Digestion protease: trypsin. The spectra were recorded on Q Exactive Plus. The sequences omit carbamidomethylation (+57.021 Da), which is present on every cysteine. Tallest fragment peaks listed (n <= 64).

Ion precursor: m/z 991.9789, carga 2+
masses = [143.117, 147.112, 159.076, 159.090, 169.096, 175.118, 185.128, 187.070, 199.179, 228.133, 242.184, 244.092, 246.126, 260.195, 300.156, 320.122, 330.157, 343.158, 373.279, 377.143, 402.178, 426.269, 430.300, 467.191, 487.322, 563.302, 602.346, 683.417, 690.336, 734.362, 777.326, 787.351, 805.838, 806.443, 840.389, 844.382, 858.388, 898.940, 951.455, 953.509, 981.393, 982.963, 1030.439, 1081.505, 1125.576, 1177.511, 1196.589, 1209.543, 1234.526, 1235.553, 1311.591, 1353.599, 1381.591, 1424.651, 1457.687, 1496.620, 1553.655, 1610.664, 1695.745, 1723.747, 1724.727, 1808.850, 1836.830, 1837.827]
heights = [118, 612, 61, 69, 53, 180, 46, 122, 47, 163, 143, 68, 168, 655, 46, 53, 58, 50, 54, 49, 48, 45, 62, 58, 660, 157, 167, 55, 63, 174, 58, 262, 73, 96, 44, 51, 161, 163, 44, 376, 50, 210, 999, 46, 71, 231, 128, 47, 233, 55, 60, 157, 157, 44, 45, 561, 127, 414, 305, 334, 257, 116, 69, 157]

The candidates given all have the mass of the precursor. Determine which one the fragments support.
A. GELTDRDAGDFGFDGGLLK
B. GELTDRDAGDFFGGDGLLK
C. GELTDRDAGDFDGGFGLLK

GELTDRDAGDFGFDGGLLK, candidate A. Compare the matched b and y ions: 26 for A, 24 for B and 22 for C.

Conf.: 0.99
Labelled peaks: 147.112: y1; 159.076: a2; 187.070: b2; 228.133: int(GGL); 242.184: y2-H2O; 244.092: int(DAG); 260.195: y2; 300.156: b3; 320.122: int(GDF); 343.158: int(DGGL); 373.279: y3; 377.143: int(GDFG); 430.300: y4; 467.191: int(DFGF); 487.322: y5; 602.346: y6; 734.362: y14^2; 777.326: b15^2; 787.351: b7; 805.838: b16^2; 806.443: y8; 858.388: b8; 898.940: y17^2; 953.509: y9; 982.963: precursor-H2O^2; 1030.439: b10; 1177.511: b11; 1196.589: y12; 1234.526: b12; 1353.599: a13; 1381.591: b13; 1496.620: b14; 1553.655: b15; 1610.664: b16; 1695.745: a17; 1723.747: b17; 1836.830: b18